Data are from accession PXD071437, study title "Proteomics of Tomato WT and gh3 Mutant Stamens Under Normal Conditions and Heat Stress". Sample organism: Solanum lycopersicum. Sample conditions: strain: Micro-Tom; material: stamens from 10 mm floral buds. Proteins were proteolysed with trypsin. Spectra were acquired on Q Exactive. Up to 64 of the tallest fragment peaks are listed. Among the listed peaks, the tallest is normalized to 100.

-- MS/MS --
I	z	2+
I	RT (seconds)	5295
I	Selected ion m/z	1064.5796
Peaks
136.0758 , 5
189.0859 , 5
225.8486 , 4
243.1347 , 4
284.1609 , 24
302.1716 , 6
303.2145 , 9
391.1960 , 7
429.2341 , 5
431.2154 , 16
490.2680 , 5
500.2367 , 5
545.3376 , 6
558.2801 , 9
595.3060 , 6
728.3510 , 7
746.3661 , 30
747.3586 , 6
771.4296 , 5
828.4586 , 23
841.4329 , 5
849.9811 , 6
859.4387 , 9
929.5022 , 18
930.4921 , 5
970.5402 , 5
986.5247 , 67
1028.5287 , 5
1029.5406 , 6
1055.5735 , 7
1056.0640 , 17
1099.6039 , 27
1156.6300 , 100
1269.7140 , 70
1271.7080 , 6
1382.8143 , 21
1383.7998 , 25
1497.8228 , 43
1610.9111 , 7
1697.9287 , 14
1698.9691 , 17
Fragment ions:
* 1156.6300 = y11
* 1269.7140 = y12
* 986.5247 = y9
* 1497.8228 = y14
* 746.3661 = b7
* 1099.6039 = y10
* 284.1609 = b3-H2O
* 828.4586 = y7
* 1382.8143 = y13
* 929.5022 = y8
* 1056.0640 = precursor-NH3++
* 431.2154 = b4
* 1697.9287 = y16
* 303.2145 = y2
* 859.4387 = b8
* 1610.9111 = y15
* 1055.5735 = precursor-H2O++
* 728.3510 = b7-H2O
* 1029.5406 = b10
* 545.3376 = y4
* 302.1716 = b3
* 771.4296 = y6
* 970.5402 = y18++
* 189.0859 = b2
* 500.2367 = b5-H2O
* 429.2341 = int(SLDI)
* 841.4329 = b8-H2O
* 243.1347 = int(LE)
Plausible peptides: {"STLESLDILGLGTGPEIERK": "confident, 99%"}
Modifications: none
Chemical formula: C92H158N24O33
Theoretical neutral mass: 2127.1423 Da
Precursor error: +1.1 ppm
Intensity explained: 84%
Backbone bonds with an ion: 15 of 19
Order not shown by the fragments: S1-T2, P15-E16, I17-E18, R19-K20